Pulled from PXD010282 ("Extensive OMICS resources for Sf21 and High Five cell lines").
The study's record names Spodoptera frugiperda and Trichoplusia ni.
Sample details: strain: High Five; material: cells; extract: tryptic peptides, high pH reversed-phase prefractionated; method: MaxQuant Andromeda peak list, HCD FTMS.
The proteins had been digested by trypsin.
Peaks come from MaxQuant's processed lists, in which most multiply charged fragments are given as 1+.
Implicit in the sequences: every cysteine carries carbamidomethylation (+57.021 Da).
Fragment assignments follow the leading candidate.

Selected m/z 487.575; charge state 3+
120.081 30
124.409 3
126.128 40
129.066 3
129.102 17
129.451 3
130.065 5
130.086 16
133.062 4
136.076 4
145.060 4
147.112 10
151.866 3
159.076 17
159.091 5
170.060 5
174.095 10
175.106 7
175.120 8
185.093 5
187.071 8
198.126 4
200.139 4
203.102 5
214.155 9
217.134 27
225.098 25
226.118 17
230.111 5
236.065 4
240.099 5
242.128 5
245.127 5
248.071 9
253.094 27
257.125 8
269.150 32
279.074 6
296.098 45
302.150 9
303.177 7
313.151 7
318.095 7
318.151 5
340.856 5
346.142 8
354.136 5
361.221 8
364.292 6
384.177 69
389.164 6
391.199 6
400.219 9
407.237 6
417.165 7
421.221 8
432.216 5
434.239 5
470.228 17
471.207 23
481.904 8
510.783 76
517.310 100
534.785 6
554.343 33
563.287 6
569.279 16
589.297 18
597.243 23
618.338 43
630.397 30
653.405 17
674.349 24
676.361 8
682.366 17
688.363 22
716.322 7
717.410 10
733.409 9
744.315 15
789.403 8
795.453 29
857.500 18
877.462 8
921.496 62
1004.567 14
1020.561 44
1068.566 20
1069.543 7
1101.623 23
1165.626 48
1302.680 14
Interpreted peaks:
147.11 → y1 +K
391.20 → y3 +PM(ox)
618.34 → y5 +AR
717.41 → y6 +V
921.50 → y8 +GF
1068.57 → y9 +F
534.79 → y9++
1165.63 → y10 +P
1302.68 → y11 +H
296.10 → b2 +(carb)-DH
597.24 → b5 +PFG
744.32 → b6 +F
129.10 → y1-H2O
130.09 → y1-NH3
554.34 → y5-CH4SO
653.41 → y6-CH4SO
857.50 → y8-CH4SO
1004.57 → y9-CH4SO
1101.62 → y10-CH4SO
481.90 → precursor-NH3+++
302.15 → internal-PFG
120.08 → immonium F
Leading candidate: (carb)-DHPFGFVARPM(ox)K
Reliability: 0.80
Alternative assignments: none in contention